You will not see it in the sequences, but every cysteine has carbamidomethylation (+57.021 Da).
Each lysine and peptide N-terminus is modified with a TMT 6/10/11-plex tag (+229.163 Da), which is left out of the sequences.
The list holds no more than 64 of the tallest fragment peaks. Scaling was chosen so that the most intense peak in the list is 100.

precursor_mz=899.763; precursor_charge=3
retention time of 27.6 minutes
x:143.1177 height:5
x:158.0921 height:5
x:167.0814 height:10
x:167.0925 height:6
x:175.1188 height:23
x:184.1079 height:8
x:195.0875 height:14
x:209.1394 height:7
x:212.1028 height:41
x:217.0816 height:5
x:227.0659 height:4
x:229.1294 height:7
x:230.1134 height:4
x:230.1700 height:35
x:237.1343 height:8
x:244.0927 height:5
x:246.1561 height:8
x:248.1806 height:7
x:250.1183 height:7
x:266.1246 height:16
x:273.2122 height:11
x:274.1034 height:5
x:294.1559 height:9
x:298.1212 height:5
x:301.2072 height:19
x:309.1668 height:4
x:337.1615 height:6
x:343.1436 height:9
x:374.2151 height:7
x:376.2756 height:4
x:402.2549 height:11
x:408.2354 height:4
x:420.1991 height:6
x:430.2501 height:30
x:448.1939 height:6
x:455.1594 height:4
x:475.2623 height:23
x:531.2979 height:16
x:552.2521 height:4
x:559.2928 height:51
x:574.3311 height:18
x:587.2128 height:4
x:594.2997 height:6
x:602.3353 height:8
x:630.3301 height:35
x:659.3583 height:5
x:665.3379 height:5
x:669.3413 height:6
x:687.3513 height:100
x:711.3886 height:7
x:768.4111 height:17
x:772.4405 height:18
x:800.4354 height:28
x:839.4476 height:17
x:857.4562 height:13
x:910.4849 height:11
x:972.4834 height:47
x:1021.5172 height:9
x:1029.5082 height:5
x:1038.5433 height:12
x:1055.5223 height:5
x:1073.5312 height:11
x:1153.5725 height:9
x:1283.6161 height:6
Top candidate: AEEAGIGDTPNMEDQAAGHVTQAR (confident)
Mods: only the fixed ones; Chemical formula: C107[13C]4H178N33[15N]O42S; Calculated mass: 2696.2663 Da; Backbone bonds with an ion: 20 of 23; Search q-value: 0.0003; Order not fixed by the main ion series: P10-E13
Interpreted peaks:
m/z 175.1188: y1
m/z 246.1561: y2
m/z 374.2151: y3
m/z 475.2623: y4
m/z 574.3311: y5
m/z 711.3886: y6
m/z 768.4111: y7
m/z 839.4476: y8
m/z 910.4849: y9
m/z 1038.5433: y10
m/z 1153.5725: y11
m/z 301.2072: b1
m/z 430.2501: b2
m/z 559.2928: b3
m/z 630.3301: b4
m/z 687.3513: b5
m/z 800.4354: b6
m/z 857.4562: b7
m/z 972.4834: b8
m/z 1073.5312: b9
m/z 158.0921: y1-NH3
m/z 229.1294: y2-NH3
m/z 1021.5172: y10-NH3
m/z 669.3413: b5-H2O
m/z 1055.5223: b9-H2O
m/z 273.2122: a1
m/z 402.2549: a2
m/z 531.2979: a3
m/z 602.3353: a4
m/z 659.3583: a5
m/z 772.4405: a6
m/z 167.0925: internal GH-CO
m/z 184.1079: internal PN-CO
m/z 195.0875: internal GH
m/z 209.1394: internal HV-CO
m/z 212.1028: internal PN
m/z 217.0816: internal DT
m/z 230.1134: internal TQ
m/z 237.1343: internal HV
m/z 244.0927: internal DQ
m/z 266.1246: internal AGH
m/z 274.1034: internal GDT
m/z 294.1559: internal GHV
m/z 337.1615: internal AAGH
m/z 343.1436: internal PNM
m/z 587.2128: internal PNMED
m/z 230.1700: whole tag

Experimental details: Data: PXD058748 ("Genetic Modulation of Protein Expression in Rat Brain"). Material from Rattus norvegicus was analysed. Recorded for this sample: material: whole brain. Enzyme: trypsin. Recorded with HCD fragmentation (instrument: Orbitrap Fusion).